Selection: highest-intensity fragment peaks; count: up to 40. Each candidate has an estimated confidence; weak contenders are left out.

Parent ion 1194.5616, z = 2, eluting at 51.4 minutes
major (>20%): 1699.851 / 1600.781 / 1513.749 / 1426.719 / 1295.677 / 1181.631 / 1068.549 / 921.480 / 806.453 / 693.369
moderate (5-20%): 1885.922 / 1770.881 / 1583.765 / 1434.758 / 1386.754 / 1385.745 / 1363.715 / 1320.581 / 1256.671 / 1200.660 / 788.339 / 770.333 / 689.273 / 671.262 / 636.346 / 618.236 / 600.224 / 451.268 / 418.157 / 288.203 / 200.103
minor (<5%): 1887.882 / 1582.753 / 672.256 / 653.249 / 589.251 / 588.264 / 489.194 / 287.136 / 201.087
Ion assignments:
y2 288.20
y3 451.27
y5 636.35
y6 693.37
y7 806.45
y8 921.48
y9 1068.55
y10 1181.63
y11 1295.68
y12 1426.72
y13 1513.75
y14 1600.78
y15 1699.85
y16 1770.88
y17 1885.92
b2 200.10
b3 287.14
b6 618.24
b7 689.27
b8 788.34
b13 1320.58
y14-17 1583.77
b6-18 600.22
b7-18 671.26
b8-18 770.33
Peptide: AQSSQ[Deamidated]DAVSSMNLFDLGGQYLR
Conf.: high
Runners-up: AQ[Deamidated]SSQDAVSSMNLFDLGGQYLR - very low
Chemical formula: C101H158N28O37S
Monoisotopic mass: 2387.1063 Da
Matched intensity: 87%
Protein: Poly(U)-binding-splicing factor PUF60 (PUF60, Q9UHX1)
Position in protein: 277-298
Organism: Homo sapiens
Measured neutral mass: 2387.109 Da

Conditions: Sampled organism(s): Homo sapiens. Sample details: run type: fraction series; material: cell lysate tryptic digest; method: 2D SCX-RP UHPLC-MS/MS, short gradients; fraction: SCX 10 mM salt step. Proteins were subjected to digestion with trypsin. Peptides were fragmented with HCD.